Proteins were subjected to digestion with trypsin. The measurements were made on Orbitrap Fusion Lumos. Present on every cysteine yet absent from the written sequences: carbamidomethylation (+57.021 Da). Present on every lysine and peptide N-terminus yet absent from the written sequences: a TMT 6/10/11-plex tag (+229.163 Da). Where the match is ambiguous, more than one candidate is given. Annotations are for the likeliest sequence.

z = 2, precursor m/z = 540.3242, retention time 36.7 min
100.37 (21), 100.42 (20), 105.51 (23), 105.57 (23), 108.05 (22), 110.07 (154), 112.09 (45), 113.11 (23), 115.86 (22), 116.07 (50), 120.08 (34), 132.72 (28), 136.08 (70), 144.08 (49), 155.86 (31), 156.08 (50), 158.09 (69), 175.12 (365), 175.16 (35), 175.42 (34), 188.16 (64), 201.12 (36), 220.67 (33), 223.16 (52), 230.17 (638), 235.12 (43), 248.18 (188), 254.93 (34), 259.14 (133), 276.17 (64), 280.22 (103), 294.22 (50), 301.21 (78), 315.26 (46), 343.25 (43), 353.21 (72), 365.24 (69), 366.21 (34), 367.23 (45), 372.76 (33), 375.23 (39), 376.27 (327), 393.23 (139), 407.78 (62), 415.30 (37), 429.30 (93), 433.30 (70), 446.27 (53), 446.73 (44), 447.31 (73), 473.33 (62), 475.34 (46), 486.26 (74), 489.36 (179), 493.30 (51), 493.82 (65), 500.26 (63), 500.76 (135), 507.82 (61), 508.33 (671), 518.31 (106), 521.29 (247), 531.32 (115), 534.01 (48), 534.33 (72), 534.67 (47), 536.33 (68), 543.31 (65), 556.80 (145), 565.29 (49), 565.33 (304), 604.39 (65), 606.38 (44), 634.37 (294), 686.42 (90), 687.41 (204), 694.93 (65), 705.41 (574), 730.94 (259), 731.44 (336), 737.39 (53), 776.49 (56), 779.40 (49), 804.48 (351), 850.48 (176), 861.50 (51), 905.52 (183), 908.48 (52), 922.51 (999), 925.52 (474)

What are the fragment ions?
112.09 -> R-NH3 immonium | 136.08 -> Y immonium | 158.09 -> y1-NH3 | 175.12 -> y1 | 230.17 -> whole tag | 259.14 -> y2-NH3 | 276.17 -> y2 | 365.24 -> a1 | 375.23 -> y3 | 393.23 -> b1 | 446.27 -> y4 | 493.30 -> a2 | 521.29 -> b2 | 531.32 -> precursor-H2O++ | 606.38 -> a3 | 634.37 -> b3 | 687.41 -> y6 | 705.41 -> b4 | 776.49 -> a5 | 804.48 -> b5 | 905.52 -> b6

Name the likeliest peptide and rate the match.
- YQLAVTR, strong, 95%

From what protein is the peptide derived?
Amine oxidase (AOC3, A0ABI7X855), residues 630 to 636.

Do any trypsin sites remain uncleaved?
No missed cleavages.

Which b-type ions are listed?
b1, b2, b3, b4, b5 and b6.